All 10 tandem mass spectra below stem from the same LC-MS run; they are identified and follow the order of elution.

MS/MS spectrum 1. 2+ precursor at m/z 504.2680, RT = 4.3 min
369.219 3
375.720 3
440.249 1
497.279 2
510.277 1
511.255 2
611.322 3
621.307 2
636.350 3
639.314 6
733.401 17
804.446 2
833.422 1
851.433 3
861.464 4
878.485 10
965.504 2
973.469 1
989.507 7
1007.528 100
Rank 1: EGAPRQPPR, probability 99%
Labelled peaks:
1007.528: parent
733.401: y6-NH3
878.485: y8
639.314: b6
861.464: y8-NH3
369.219: y3
611.322: a6
375.720: y6²⁺
636.350: y5-NH3
804.446: y7-NH3
621.307: b6-H2O
497.279: y4
511.255: b5
833.422: b8

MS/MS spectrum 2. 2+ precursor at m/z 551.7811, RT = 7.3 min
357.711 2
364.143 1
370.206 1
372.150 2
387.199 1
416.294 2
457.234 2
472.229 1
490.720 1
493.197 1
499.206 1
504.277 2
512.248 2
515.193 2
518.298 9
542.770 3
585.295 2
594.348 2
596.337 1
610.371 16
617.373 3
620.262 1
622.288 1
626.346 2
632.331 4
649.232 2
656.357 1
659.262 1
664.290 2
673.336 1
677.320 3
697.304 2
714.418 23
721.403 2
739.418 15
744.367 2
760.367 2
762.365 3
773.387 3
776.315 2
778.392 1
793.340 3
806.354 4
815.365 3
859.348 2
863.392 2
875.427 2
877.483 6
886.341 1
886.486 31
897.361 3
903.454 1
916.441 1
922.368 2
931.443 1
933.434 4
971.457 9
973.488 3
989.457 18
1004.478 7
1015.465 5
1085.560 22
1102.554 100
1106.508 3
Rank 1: SEFEGHKRI, probability 99%
Labelled peaks:
1102.554: parent
886.486: y7
610.371: y5
739.418: y6
971.457: b8
542.770: parent-H2O²⁺
815.365: b7
416.294: y3
721.403: y6-H2O
493.197: b4
370.206: y6²⁺
364.143: b3

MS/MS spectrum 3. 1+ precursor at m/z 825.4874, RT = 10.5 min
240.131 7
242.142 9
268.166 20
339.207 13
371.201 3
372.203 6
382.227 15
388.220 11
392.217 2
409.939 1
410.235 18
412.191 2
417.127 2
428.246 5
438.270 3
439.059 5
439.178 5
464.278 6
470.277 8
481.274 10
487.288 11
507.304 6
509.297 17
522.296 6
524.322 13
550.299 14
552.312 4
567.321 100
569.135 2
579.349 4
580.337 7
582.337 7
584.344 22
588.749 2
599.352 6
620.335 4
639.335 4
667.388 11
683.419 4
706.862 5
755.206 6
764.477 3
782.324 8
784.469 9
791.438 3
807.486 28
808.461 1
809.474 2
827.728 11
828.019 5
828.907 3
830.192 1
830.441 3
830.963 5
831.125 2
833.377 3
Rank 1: AAVPVAAAR, probability 99%
Labelled peaks:
567.321: y6-NH3
807.486: parent-H2O
584.344: y6
268.166: int AVP
410.235: int PVAAA
509.297: b6
339.207: b4
388.220: y4
487.288: y5
242.142: b3
470.277: y5-NH3
580.337: b7
683.419: y7
371.201: y4-NH3
438.270: b5
808.461: parent-NH3

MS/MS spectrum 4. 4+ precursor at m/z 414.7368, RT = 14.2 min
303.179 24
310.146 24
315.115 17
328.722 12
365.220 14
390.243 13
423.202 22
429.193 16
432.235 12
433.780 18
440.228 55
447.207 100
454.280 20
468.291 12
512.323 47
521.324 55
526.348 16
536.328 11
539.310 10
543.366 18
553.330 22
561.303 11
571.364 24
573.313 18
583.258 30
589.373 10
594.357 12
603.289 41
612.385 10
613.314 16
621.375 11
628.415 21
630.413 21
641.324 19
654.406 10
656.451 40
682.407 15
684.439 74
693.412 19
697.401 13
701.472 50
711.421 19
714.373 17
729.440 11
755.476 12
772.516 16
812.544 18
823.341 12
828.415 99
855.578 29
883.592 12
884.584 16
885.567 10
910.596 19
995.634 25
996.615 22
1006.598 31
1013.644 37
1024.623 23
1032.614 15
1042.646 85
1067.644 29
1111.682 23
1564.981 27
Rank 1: KRSKALKASAPAPGHH, probability 90%
Labelled peaks:
447.207: y4
684.439: b6
521.324: b10²⁺
512.323: b10-H2O²⁺
656.451: a6
855.578: a8
571.364: b5
1024.623: b10-NH3
433.780: b8-NH3²⁺
812.544: b7
543.366: a5
429.193: y4-H2O
682.407: b14²⁺
883.592: b8

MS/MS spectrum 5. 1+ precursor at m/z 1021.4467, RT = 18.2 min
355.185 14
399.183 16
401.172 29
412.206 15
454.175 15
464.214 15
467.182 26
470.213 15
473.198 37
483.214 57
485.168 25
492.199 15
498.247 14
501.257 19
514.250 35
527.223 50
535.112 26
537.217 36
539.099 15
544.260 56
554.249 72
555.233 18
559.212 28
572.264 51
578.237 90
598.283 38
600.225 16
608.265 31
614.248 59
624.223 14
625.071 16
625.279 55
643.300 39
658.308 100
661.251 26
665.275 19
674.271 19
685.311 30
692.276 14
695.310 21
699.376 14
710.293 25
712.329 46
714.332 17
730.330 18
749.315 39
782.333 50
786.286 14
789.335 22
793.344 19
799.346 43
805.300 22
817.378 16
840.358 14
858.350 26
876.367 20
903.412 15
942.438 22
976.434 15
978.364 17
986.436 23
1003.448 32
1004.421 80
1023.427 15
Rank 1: EVTNGAASSW, probability 99%
Labelled peaks:
1004.421: parent-NH3
554.249: b6-H2O
483.214: b5-H2O
625.279: b7-H2O
572.264: b6
712.329: b8-H2O
799.346: b9-H2O
643.300: b7
1003.448: parent-H2O
793.344: y8
555.233: b6-NH3
730.330: b8

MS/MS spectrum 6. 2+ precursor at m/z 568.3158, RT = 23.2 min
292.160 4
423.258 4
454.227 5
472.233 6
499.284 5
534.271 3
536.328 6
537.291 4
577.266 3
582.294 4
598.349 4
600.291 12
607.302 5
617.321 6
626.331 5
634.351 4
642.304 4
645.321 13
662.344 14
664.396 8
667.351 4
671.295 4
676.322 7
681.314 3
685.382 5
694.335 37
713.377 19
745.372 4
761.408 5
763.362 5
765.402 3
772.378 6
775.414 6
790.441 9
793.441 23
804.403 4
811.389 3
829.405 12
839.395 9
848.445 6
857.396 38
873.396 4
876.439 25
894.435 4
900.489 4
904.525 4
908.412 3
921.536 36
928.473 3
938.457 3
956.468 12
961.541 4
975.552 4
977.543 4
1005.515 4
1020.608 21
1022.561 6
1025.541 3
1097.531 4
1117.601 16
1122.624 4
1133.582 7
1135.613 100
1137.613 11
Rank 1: DVKEQIYKL, probability 99%
Labelled peaks:
1135.613: parent
921.536: y7
876.439: b7
793.441: y6
1020.608: y8
713.377: b6
600.291: b5
664.396: y5
775.414: y6-H2O
472.233: b4
848.445: a7
685.382: a6
499.284: int KEQI
454.227: b4-H2O
582.294: b5-H2O
904.525: y7-NH3
423.258: y3

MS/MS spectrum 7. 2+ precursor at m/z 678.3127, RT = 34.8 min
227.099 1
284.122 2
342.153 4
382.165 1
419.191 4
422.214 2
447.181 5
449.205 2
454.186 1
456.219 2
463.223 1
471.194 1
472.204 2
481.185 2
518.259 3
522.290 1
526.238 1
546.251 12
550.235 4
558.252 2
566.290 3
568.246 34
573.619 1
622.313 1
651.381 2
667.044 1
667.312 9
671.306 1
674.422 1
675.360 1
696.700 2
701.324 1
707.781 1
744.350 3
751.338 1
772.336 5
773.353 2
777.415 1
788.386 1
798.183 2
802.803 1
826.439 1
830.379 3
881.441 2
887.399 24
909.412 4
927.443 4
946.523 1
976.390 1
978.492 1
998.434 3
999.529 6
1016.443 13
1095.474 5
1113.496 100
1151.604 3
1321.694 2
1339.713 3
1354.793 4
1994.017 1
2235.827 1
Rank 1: EIPEGYVPEHW, probability 99%
Labelled peaks:
1113.496: y9
568.246: y4
887.399: y7
1016.443: y8
546.251: int PEGYV
667.312: y5
1095.474: y9-H2O
447.181: int PEGY
342.153: y2
550.235: y4-H2O
998.434: y8-H2O
830.379: y6
284.122: int PEG
449.205: int EGYV
671.306: b6-H2O
788.386: b7
526.238: b5
471.194: y3
227.099: int PE
463.223: int VPEH

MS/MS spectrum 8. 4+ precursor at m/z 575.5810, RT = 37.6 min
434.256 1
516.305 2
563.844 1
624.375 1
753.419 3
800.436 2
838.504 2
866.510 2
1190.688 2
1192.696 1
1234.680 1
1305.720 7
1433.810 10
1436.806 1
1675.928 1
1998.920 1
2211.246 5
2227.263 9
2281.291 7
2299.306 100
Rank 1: PRKIEEIKDFLLTARRKDA, probability 90%
Labelled peaks:
2299.306: parent
1433.810: y12
1305.720: y11
753.419: b6
1190.688: y10
516.305: y13³⁺
838.504: a7
866.510: b7
800.436: y7-NH3
624.375: b5
1675.928: y14

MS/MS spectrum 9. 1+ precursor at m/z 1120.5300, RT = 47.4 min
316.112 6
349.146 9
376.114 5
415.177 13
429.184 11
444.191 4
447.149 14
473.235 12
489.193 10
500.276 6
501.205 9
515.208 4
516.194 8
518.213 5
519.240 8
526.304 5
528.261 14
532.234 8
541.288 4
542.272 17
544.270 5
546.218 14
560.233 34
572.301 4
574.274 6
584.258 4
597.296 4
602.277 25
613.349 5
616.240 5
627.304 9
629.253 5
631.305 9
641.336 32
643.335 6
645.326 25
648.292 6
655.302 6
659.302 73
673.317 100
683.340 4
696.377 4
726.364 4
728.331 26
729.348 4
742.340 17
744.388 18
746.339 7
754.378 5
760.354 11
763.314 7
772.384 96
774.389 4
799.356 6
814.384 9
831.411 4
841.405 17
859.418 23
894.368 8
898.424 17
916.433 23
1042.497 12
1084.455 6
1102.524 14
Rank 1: ILMDEAVSGW, probability 99%
Labelled peaks:
673.317: b6
772.384: b7
645.326: a6
602.277: b5
916.433: b9
859.418: b8
744.388: a7
841.405: b8-H2O
898.424: b9-H2O
1102.524: parent-H2O
447.149: int MDEA
415.177: int DEAV
473.235: b4
489.193: int LMDE
349.146: y3
519.240: y5
894.368: y8
763.314: y7
655.302: b6-H2O
648.292: y6
316.112: int DEA
754.378: b7-H2O
376.114: int MDE
831.411: a8
584.258: b5-H2O

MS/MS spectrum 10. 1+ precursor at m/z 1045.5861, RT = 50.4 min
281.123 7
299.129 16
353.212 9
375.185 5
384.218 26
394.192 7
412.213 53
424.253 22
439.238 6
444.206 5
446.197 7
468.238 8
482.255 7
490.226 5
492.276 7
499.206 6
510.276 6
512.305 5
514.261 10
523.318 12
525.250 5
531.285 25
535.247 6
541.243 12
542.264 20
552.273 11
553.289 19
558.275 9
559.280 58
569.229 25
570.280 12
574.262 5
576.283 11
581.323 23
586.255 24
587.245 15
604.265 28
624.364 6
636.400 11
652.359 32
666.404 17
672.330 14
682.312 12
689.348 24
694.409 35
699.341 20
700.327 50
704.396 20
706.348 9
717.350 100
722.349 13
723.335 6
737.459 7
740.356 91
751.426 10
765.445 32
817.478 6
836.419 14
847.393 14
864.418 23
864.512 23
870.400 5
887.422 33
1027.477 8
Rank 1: EVLPAALAVY, probability 90%
Labelled peaks:
694.409: b7
765.445: b8
581.323: b6
864.512: b9
704.396: y7
666.404: a7
492.276: b5-H2O
737.459: a8
817.478: y8

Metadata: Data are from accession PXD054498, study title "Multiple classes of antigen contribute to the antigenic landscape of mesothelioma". The biological source of the sample is Homo sapiens. Recorded for this sample: material: pleural effusion cells; clinical group: epithelioid malignant pleural mesothelioma; extract: HLA class I peptides (W6/32 immunoprecipitation). Digestion enzyme: none used. Instrument used: Bruker Daltonics timsTOF series.